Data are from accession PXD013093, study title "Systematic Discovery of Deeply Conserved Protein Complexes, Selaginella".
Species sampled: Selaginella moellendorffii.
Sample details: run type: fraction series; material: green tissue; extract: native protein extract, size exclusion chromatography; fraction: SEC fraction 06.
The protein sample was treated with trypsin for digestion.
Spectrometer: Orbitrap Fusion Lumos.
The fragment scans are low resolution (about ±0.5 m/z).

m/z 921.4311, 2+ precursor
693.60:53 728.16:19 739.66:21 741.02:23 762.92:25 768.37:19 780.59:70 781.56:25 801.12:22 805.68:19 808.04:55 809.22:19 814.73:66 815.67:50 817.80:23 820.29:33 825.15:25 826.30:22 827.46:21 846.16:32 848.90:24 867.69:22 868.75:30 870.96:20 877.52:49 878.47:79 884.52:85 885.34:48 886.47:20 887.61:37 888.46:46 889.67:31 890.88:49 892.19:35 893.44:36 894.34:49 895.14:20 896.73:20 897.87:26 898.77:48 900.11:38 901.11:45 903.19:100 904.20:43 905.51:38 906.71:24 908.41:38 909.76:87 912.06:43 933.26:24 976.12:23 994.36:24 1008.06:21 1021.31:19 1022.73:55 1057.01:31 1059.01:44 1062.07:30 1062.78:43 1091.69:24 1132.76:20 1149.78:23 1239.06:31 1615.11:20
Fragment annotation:
y9 909.76
y8 780.59
y16^2+ 808.04
y10 1022.73
y7 693.60
b10 1062.78
y8 M+1 781.56
b11 1149.78
b11-NH3 1132.76
Match: NLASDDGFLESPSASGFK
ID confidence: 90%
Monoisotopic mass: 1840.8479 Da | Precursor error: -0.1 ppm | Share of listed intensity explained: 19% | Bond coverage: 5 of 17